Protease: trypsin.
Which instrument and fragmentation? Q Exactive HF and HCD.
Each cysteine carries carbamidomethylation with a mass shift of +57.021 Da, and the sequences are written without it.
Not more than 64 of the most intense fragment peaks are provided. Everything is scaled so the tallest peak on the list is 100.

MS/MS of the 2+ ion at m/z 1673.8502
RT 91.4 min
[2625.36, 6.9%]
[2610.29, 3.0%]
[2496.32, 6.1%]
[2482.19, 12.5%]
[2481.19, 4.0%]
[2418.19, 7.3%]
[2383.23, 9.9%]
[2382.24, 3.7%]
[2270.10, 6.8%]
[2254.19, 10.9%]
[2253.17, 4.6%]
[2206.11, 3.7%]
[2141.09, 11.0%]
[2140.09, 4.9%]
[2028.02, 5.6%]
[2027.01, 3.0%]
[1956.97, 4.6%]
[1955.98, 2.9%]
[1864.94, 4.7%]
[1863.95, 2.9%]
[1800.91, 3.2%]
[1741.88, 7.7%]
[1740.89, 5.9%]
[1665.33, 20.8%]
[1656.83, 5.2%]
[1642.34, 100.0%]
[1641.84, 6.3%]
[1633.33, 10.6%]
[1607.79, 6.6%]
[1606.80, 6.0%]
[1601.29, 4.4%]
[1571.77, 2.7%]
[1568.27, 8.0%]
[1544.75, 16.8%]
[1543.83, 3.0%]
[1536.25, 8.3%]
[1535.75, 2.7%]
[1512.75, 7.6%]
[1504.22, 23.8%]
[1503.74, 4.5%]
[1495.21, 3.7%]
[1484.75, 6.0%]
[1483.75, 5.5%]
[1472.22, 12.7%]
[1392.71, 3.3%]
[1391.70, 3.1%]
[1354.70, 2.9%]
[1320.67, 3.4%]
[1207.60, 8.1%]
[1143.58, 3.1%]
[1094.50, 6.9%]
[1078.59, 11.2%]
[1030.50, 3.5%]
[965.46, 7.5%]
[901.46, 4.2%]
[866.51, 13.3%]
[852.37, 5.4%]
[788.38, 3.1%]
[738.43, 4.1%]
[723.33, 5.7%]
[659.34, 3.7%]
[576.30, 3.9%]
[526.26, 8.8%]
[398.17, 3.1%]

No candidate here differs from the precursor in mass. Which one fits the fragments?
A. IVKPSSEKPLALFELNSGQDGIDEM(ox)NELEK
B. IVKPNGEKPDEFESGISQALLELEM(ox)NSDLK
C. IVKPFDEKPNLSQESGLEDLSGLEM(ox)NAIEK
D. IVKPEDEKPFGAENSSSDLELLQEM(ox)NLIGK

B

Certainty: confident
Identified fragments:
1665.33,prec-17^2+
866.51,b8
1078.59,b10
2141.09,b20 M+1
2254.19,b21 M+1
2383.23,b22 M+1
526.26,internal-PNGEK
1536.25,b28-17^2+ M+1
1207.60,y10
1741.88,b16 M+1
965.46,y8
1094.50,y9
1641.84,prec-64^2+
1606.80,y14
1484.75,b13 M+1
1740.89,b16
723.33,y6
2028.02,b19 M+1
1483.75,b13
852.37,y7
2140.09,b20
2253.17,b21
1956.97,b18 M+1
1503.74,y27^2+
901.46,y8-64
738.43,b7
2481.19,y22
576.30,y5
659.34,y6-64
2382.24,b22
1495.21,y27-17^2+
1030.50,y9-64
1320.67,y11
1392.71,y12 M+1
1391.70,y12
788.38,y7-64
398.17,internal-PNGE
2027.01,b19
1863.95,y17
1955.98,b18
1354.70,b12
1535.75,b28-17^2+